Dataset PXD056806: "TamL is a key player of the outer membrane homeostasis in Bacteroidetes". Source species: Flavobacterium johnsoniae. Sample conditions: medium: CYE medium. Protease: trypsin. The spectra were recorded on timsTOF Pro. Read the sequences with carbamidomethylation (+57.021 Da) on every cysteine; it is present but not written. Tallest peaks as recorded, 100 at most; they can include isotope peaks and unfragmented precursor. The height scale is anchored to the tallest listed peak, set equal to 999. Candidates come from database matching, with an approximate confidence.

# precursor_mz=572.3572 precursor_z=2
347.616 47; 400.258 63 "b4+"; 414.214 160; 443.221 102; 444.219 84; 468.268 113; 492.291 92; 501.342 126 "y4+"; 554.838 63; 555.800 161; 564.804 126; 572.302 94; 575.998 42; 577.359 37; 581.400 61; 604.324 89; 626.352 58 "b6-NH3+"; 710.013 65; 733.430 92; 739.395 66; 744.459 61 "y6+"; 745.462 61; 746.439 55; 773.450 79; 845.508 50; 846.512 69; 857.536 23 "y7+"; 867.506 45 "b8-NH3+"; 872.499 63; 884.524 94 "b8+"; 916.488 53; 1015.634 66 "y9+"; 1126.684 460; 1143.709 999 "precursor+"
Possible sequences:
1. KASIKDQLLK - 90%
Modified residues: none; Elemental formula: C51H94N14O15; Error: -2.2 ppm; Matched intensity: 39%; Bonds covered: 5 of 9; Source protein: Response regulator receiver protein (Fjoh_2083, A5FI58); Species: Flavobacterium johnsoniae; Residues whose order the peaks leave open: A2-S3, K5-D6, Q7-L8, L9-K10